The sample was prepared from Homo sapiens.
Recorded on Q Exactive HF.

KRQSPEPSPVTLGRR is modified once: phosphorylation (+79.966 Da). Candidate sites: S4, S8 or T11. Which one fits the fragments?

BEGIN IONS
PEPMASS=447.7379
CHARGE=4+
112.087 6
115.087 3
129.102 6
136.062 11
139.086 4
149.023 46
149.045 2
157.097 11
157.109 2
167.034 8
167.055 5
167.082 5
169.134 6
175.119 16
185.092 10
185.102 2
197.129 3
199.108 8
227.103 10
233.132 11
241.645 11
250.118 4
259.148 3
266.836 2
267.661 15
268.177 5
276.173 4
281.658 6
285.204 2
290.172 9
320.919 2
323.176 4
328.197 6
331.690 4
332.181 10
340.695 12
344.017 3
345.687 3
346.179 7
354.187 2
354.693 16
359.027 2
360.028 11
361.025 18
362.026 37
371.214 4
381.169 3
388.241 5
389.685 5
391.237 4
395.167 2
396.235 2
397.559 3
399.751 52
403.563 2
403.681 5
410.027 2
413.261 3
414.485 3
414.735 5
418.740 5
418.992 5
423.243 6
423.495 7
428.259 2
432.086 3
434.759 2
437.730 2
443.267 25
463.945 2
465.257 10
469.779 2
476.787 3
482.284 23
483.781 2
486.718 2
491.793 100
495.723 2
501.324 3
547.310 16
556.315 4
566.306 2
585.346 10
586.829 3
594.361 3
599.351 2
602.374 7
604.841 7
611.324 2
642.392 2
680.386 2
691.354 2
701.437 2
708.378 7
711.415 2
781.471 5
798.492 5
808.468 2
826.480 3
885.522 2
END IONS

There is a fit between y8^2+ at 443.267, y9^2+ at 491.793 and y11^2+ at 604.841 and S4, and none between y8^2+ at 443.267, y9^2+ at 491.793 and y11^2+ at 604.841 and S8. The evidence from y7^2+ at 399.751, y8^2+ at 443.267 and y9^2+ at 491.793 fits S4 and not T11. KRQS(ph)PEPSPVTLGRR, modified at S4.

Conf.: almost certain, 99%
Annotation: 112.087 [imm(R-NH3)]; 157.097 [PS-CO internal]; 157.109 [y1-H2O]; 167.082 [PS-H2O internal]; 169.134 [PV-CO internal]; 175.119 [y1]; 185.092 [PS internal]; 197.129 [PV internal]; 199.108 [PE-CO internal]; 227.103 [PE internal]; 241.645 [b4-H3PO4^2+]; 266.836 [y7^3+]; 268.177 [b2-NH3]; 285.204 [b2]; 290.172 [b5-H3PO4^2+]; 328.197 [y9^3+]; 354.693 [b6-H3PO4^2+]; 371.214 [y10^3+]; 388.241 [y3]; 391.237 [y7-NH3^2+]; 395.167 [b6-NH3^2+]; 396.235 [b3-NH3]; 399.751 [y7^2+]; 403.563 [y11^3+]; 403.681 [b6^2+]; 413.261 [b3]; 423.243 [parent-H3PO4^4+]; 423.495 [parent-H3PO4^4+ M+1]; 428.259 [TLGR internal]; 443.267 [y8^2+]; 482.284 [b4-H3PO4]; 486.718 [b8-H2O^2+]; 491.793 [y9^2+]; 495.723 [b8^2+]; 501.324 [y4]; 547.310 [y10-H2O^2+]; 556.315 [y10^2+]; 585.346 [y5-NH3]; 602.374 [y5]; 604.841 [y11^2+]; 701.437 [y6]; 708.378 [b6-H3PO4]; 781.471 [y7-NH3]; 798.492 [y7]; 885.522 [y8]